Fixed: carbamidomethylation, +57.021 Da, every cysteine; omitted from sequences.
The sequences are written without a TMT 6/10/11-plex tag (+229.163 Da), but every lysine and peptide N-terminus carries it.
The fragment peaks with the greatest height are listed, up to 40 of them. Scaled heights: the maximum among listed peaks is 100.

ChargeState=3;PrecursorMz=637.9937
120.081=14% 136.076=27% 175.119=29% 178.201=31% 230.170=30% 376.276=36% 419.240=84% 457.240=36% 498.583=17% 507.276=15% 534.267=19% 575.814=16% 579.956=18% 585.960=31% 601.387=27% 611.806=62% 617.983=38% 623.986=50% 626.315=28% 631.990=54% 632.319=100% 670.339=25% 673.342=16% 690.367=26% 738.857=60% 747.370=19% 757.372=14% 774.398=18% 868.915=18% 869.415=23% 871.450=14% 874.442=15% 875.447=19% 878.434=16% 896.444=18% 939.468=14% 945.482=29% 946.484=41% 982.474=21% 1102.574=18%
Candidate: GYGYSRPPDRDFPR
Confidence: 0.99
PTMs: only the fixed ones
Monoisotopic mass: 1910.9590 Da
Explained intensity: 56%
Cleavages seen: 8 of 13
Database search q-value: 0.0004
Species: Mus musculus
Observed mass: 1910.959 Da
Peak assignments:
- 632.319: precursor-NH3+++
- 419.240: y(3)
- 611.806: b(9)++
- 738.857: b(11)-NH3++
- 631.990: precursor-H2O+++
- 457.240: b(6)++
- 230.170: whole tag
- 175.119: y(1)
- 136.076: immonium Y
- 690.367: y(5)
- 670.339: b(4)
- 982.474: y(8)-NH3
- 534.267: y(4)
- 747.370: b(11)++
- 896.444: b(6)-NH3
- 673.342: y(5)-NH3
- 507.276: b(3)
- 120.081: immonium F
- 757.372: b(5)

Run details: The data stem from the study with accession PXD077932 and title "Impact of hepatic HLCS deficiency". In terms of species, the sample is from Mus musculus. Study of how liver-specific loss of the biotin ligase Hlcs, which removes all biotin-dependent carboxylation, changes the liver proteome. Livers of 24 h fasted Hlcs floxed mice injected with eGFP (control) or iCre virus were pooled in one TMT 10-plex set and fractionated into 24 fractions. Cleavage enzyme: trypsin. Mass spectrometer Orbitrap Fusion Lumos, fragmentation HCD.